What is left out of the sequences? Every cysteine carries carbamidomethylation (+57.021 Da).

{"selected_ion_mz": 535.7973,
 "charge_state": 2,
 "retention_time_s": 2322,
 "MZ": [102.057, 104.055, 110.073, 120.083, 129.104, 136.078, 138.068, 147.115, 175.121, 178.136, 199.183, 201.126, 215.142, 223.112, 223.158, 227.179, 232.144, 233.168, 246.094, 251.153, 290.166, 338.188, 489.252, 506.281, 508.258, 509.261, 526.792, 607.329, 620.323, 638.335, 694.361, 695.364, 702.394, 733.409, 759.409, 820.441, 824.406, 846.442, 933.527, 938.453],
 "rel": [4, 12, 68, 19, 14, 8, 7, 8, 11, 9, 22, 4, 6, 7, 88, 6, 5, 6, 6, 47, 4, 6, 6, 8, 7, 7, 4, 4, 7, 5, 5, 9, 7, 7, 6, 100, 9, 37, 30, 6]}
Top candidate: HISINPSFR, high
Mods: none
Chemical formula: C48H75N15O13
Theoretical neutral mass: 1069.5669 Da
Precursor error: +12.3 ppm
Cleavages seen: 6 of 8
Organism: Carnobacterium maltaromaticum
Precursor neutral mass: 1069.580 Da
Order not fixed by the main ion series: P6-F8
Identified fragments:
820.441,y(7)
223.158,a(2)
110.073,immonium H
251.153,b(2)
933.527,y(8)
120.083,immonium F
175.121,y(1)
506.281,y(4)
733.409,y(6)
620.323,y(5)
489.252,y(4)-NH3
338.188,b(3)
526.792,parent-H2O++
201.126,int IS

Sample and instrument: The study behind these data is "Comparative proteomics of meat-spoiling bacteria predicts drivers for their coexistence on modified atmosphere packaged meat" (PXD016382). Protein digestion was performed with trypsin. For these measurements the instrument was Q Exactive HF-X and fragmentation was done by HCD.